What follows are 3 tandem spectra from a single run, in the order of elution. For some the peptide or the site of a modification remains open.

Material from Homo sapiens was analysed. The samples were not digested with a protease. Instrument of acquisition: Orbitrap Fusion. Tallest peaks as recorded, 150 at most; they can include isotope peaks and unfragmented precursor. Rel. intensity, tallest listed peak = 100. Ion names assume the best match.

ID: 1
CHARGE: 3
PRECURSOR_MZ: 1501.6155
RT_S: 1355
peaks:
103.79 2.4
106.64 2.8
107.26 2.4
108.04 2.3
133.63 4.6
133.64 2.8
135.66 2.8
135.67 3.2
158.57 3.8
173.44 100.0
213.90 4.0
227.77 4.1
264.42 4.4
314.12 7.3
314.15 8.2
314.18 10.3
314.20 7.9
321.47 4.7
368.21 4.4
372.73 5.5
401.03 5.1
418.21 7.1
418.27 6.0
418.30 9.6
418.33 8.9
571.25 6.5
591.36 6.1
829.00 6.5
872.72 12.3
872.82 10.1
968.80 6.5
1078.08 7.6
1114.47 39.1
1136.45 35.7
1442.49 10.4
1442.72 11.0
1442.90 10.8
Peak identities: none made
Rank 1: no confident match
Measured neutral mass: 4501.825 Da

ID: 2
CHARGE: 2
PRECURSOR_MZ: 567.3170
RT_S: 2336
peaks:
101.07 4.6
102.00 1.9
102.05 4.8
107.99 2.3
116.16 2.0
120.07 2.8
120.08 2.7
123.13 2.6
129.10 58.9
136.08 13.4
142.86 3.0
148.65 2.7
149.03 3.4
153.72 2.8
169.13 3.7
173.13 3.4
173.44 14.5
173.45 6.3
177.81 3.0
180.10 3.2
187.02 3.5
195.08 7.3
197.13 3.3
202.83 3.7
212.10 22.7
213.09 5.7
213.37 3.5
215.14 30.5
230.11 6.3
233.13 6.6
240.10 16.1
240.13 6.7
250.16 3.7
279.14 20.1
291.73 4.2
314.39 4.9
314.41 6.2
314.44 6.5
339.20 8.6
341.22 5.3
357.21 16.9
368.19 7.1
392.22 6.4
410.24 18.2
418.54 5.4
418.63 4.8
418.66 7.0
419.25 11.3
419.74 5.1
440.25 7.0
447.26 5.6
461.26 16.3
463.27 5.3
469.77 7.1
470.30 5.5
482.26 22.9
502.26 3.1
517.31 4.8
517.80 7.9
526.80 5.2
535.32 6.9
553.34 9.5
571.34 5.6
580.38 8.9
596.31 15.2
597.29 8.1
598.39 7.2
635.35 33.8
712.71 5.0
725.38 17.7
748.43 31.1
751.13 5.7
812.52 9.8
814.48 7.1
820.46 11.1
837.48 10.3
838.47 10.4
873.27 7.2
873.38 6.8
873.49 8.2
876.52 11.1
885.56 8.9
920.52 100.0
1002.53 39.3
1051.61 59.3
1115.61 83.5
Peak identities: a1 101.07, immonium E 102.05, y2-64 215.14, a2 230.11, b2-18 240.10, y2 279.14, internal-KID 357.21, b3-18 368.19, y3 392.22, b7-18^2 419.25, b7-17^2 419.74, internal-IDKL 470.30, b4-17 482.26, parent-64^2 535.32, y5-64 571.34, b5-18 596.31, b5-17 597.29, y5 635.35, b6-17 725.38, y6 748.43, y7-64 812.52, b7-18 837.48, b7-17 838.47, y7 876.52, b8 1002.53
Rank 1: QEKIDKLM[+15.9949]I (prob. 0.98)
Theoretical neutral mass: 1132.6162 Da; Precursor error: +2.9 ppm; Measured neutral mass: 1132.619 Da

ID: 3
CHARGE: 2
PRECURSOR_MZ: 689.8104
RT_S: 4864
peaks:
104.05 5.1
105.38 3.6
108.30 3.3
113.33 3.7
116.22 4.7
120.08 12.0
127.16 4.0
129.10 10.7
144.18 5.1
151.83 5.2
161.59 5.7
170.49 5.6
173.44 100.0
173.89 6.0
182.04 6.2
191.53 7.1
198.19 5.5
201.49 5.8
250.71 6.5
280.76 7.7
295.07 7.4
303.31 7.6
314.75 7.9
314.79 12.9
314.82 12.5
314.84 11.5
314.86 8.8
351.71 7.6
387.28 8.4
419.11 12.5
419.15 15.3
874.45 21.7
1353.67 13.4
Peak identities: none made
Rank 1: no confident match
Measured neutral mass: 1377.606 Da